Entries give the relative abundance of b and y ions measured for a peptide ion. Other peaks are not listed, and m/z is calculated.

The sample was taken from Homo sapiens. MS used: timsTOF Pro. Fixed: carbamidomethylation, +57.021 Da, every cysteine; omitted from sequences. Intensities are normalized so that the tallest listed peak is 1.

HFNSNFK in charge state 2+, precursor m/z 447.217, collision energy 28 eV
399.178 ... 0.94 (b3), 408.224 ... 0.71 (y3), 486.210 ... 0.30 (b4), 495.256 ... 0.51 (y4)
600.253 ... 1.00 (b5), 609.299 ... 0.93 (y5), 747.321 ... 0.48 (b6), 756.367 ... 0.99 (y6)

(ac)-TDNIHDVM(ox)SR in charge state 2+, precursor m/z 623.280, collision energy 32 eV
623.278 ... 0.88 (b5), 623.282 ... 1.00 (y5), 760.341 ... 0.74 (y6), 987.468 ... 0.53 (y8)
1102.495 ... 0.63 (y9)

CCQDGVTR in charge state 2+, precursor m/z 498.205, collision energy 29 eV
276.167 ... 0.77 (y2), 375.235 ... 0.16 (y3), 432.257 ... 0.42 (y4), 547.283 ... 1.00 (y5)
564.154 ... 0.43 (b4), 675.342 ... 0.58 (y6), 835.373 ... 0.76 (y7)

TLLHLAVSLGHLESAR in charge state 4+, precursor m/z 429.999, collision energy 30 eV
333.188 ... 0.47 (y3), 356.690 ... 0.12 (y6++), 462.231 ... 0.52 (y4), 485.259 ... 0.74 (y9++)
575.315 ... 0.69 (y5), 712.374 ... 0.39 (y6), 748.472 ... 0.49 (b7), 769.395 ... 0.54 (y7)
882.479 ... 0.47 (y8), 969.511 ... 0.60 (y9), 1068.580 ... 0.38 (y10), 1139.617 ... 1.00 (y11)